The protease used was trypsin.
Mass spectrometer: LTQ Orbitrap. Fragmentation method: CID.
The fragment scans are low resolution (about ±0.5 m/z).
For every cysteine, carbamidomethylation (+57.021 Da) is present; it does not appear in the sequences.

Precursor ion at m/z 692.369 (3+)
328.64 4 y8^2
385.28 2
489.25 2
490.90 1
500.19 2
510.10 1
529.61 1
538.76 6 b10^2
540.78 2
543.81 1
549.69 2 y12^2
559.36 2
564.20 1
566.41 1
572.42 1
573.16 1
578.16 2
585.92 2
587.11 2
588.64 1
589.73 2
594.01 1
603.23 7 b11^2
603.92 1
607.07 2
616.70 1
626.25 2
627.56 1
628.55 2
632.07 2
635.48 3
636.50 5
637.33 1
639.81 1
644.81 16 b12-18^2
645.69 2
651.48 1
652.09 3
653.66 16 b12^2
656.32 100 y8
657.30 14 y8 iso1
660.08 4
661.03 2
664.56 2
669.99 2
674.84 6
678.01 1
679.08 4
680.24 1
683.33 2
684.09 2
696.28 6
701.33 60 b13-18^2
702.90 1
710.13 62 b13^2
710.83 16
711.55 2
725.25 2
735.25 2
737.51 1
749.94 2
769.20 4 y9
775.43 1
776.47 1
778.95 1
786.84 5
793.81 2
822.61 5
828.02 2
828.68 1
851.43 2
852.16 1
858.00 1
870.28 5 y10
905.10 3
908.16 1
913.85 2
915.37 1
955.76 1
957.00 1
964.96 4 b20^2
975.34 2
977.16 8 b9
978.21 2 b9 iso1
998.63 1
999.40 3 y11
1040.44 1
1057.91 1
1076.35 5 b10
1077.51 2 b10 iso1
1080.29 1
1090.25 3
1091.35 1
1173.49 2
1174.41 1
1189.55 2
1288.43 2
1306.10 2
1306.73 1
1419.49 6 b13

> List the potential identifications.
{"TFEDRGTGIVETLPGAAGGVK": 0.99}

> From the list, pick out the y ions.
y8, y9, y10, y11 and y12.

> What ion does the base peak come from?
You are looking at y8 at m/z 656.32, which corresponds to the last 8 residues (PGAAGGVK), charge 1+.

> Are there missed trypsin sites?
1, after R5.

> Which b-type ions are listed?
b9, b10, b11, b12, b13 and b20.